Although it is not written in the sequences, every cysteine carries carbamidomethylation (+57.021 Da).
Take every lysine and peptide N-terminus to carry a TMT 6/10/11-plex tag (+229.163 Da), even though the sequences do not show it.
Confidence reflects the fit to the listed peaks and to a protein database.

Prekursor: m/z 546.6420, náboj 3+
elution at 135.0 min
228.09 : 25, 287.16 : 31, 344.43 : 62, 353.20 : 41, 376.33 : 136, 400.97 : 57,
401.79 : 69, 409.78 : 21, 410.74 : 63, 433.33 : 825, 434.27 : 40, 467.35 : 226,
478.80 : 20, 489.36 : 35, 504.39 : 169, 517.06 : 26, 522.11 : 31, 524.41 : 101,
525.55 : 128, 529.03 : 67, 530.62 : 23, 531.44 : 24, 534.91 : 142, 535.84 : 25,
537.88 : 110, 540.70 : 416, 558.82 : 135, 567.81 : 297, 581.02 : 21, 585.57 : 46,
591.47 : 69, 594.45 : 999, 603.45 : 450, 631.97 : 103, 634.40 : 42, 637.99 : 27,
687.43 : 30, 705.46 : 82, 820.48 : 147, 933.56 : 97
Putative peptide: CLMSVINSAGK - high, 99%
Modifications: only the fixed ones | Error: -0.3 ppm | Matched intensity: 82% | Species: Homo sapiens | Order taken from the database: C1-M3, S4-V5
Peak annotations: y5^2 (353.20), y1 (376.33), y6^2 (409.78), b5^2 (410.74), y2 (433.33), y2 iso1 (434.27), b6^2 (467.35), y3 (504.39), b7^2 (524.41), prec-H2O^3 (540.70), b8-H2O^2 (558.82), b8^2 (567.81), y4 (591.47), b9-H2O^2 (594.45), b9^2 (603.45), b10^2 (631.97), b3 (634.40), y5-H2O (687.43), y5 (705.46), b5 (820.48), b6 (933.56)

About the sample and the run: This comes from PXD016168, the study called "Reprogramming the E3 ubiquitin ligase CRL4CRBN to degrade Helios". Source organism: Homo sapiens. Sample conditions: run type: fraction series; strain: Jurkat; material: cells; health: T-cell acute lymphoblastic leukemia cell line; time: 4 hours; tmt channels: vehicle (DMSO) x3, ALV1 1 µM, ALV2 1 µM; fraction: 14. Digestion was done with trypsin. Data were collected with CID fragmentation on Orbitrap Fusion Lumos. The fragment scans are low resolution (about ±0.5 m/z).